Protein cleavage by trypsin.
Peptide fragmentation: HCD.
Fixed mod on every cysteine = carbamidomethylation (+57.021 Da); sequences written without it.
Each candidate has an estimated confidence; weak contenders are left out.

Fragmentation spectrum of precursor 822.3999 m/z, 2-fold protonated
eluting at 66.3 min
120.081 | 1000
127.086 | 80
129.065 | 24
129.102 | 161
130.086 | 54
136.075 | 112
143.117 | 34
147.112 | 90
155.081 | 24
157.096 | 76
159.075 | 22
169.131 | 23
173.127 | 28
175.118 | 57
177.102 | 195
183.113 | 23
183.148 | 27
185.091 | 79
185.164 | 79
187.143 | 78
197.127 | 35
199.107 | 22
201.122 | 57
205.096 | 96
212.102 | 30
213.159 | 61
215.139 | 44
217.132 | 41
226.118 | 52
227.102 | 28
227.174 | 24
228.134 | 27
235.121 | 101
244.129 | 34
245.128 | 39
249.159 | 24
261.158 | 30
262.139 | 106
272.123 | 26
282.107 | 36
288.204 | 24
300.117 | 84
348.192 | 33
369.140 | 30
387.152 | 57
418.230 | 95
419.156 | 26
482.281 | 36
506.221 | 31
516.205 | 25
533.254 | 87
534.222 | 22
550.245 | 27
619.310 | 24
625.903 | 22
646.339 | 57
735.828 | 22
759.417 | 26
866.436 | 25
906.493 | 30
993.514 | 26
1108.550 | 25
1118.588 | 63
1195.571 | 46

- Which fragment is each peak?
  120.081 (immonium F), 177.102 (a2), 129.102 (y1-18), 262.139 (y2), 205.096 (b2), 418.230 (y4), 147.112 (y1), 533.254 (y5), 300.117 (int(PSD)), 185.091 (int(PS)), 157.096 (int(GV)), 387.152 (int(PSDS)), 646.339 (y6), 130.086 (y1-17), 1195.571 (y11), 217.132 (int(FP-28)), 245.128 (int(FP)), 282.107 (int(PSD-18)), 244.129 (y2-18), 348.192 (int(SFL)), 261.158 (int(FL)), 906.493 (y8), 272.123 (int(DGV)), 759.417 (y7), 993.514 (y9), 1108.550 (y10), 227.174 (int(LL)), 534.222 (int(PSDSF))

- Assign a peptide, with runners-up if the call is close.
  - GFFPSDSFLLDGVDK (0.99)